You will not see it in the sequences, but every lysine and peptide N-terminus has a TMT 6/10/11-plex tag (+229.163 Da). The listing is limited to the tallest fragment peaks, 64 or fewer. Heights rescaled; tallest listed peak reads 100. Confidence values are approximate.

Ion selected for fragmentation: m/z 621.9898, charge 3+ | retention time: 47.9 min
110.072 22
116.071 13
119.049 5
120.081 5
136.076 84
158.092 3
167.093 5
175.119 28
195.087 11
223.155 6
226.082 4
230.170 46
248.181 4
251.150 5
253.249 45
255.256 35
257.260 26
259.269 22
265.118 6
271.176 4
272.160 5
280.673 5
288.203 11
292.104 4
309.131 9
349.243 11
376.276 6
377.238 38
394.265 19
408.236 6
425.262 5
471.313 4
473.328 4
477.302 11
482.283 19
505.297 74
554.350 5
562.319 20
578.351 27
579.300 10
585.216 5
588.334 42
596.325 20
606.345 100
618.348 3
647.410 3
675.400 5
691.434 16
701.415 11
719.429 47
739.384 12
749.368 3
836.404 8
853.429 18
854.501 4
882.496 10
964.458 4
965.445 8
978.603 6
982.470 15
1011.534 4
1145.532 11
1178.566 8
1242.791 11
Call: FQTLYENE(me)NGHIR, high, 90%
PTMs: methylation on E8
Formula: C80[13C]4H127N22[15N]O25
Error: -0.1 ppm
Intensity explained: 74%
Bond coverage: 12 of 12
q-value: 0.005
Measured neutral mass: 1862.948 Da
Ion assignments:
y1+ +R 175.119
y2+ +I 288.203
y3+ +H 425.262
y4+ +G 482.283
y5+ +N 596.325
y6+ +E(me) 739.384
y7+ +N 853.429
y8+ +E 982.470
y9+ +Y 1145.532
b1+ +F 377.238
b2+ +Q 505.297
b3+ +T 606.345
b4+ +L 719.429
b5+ +Y 882.496
b6+ +E 1011.534
y1-NH3+ 158.092
y2-NH3+ 271.176
y3-NH3+ 408.236
y5-NH3+ 579.300
y7-NH3+ 836.404
y8-H2O+ 964.458
y8-NH3+ 965.445
b3-H2O+ 588.334
b4-H2O+ 701.415
a1+ 349.243
a2+ 477.302
a3+ 578.351
a4+ 691.434
a5+ 854.501
int. GH-CO 167.093
int. GH 195.087
int. HI-CO 223.155
int. HI 251.150
int. NGH 309.131
imm H 110.072
imm F 120.081
imm Y 136.076
whole tag 230.170

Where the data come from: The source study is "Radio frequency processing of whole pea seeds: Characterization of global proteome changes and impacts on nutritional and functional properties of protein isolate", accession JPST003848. Source species: Lathyrus oleraceus subsp. oleraceus. Recorded for this sample: material: seed protein isolate. The protein sample was treated with trypsin for digestion. The instrument used was Q Exactive.